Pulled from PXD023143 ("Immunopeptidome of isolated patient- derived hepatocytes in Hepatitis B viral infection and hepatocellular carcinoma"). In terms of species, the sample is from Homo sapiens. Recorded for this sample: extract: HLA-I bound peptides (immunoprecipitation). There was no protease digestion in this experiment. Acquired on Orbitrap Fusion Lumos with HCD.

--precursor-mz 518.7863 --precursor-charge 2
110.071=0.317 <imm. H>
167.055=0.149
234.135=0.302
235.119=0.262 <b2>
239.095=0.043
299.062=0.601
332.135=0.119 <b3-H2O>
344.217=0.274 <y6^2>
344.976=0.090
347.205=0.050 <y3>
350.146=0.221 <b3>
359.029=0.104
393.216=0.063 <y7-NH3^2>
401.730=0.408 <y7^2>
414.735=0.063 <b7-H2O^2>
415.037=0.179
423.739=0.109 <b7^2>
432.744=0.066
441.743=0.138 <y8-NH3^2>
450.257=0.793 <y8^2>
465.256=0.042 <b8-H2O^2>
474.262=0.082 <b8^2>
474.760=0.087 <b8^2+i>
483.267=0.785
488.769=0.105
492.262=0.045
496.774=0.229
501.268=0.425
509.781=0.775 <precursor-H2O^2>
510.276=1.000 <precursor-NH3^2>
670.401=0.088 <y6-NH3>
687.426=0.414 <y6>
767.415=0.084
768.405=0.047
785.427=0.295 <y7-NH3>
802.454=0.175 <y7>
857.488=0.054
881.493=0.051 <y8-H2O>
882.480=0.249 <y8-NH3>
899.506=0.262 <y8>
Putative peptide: HPDLARRTA (prob. 99%)
Formula: C43H73N17O13
Theoretical neutral mass: 1035.5574 Da
Precursor mass error: +0.6 ppm
Bond coverage: 6 of 8
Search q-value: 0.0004
Observed mass: 1035.558 Da